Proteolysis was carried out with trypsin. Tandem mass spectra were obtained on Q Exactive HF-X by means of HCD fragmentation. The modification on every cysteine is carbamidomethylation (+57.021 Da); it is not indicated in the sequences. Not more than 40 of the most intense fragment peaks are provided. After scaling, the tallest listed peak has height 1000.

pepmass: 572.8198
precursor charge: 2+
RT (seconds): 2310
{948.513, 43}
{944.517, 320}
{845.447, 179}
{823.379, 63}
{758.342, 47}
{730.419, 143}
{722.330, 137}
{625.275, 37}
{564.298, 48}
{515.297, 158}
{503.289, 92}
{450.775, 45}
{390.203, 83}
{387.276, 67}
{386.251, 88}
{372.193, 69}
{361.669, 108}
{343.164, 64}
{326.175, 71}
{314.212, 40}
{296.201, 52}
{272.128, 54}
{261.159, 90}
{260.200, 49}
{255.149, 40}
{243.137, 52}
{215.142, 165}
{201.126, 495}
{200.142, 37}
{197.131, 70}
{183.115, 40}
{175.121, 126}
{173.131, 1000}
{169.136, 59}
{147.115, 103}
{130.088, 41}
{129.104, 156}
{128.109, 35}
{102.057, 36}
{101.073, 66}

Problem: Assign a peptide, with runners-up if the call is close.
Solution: TVVDGVAIENK - almost certain, 99%

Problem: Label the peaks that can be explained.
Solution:
- y1, 147.115
- y2, 261.159
- y3, 390.203
- y4, 503.289
- y7, 730.419
- y8, 845.447
- y9, 944.517
- b2, 201.126
- y1-H2O, 129.104
- y1-NH3, 130.088
- y3-H2O, 372.193
- b2-H2O, 183.115
- a2, 173.131
- int(IE-CO), 215.142
- int(IE), 243.137
- int(VDG), 272.128
- int(DGVA), 343.164
- immonium E, 102.057

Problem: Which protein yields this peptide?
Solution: L,D-transpeptidase/peptidoglycan binding protein (MX635_02865, A0AAW8RAK9, Carnobacterium divergens), residues 37 to 47 (shared; other genes: 1).

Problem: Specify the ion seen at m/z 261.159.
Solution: m/z 261.159 is identified as y2, representing the last 2 residues (NK), charge 1+.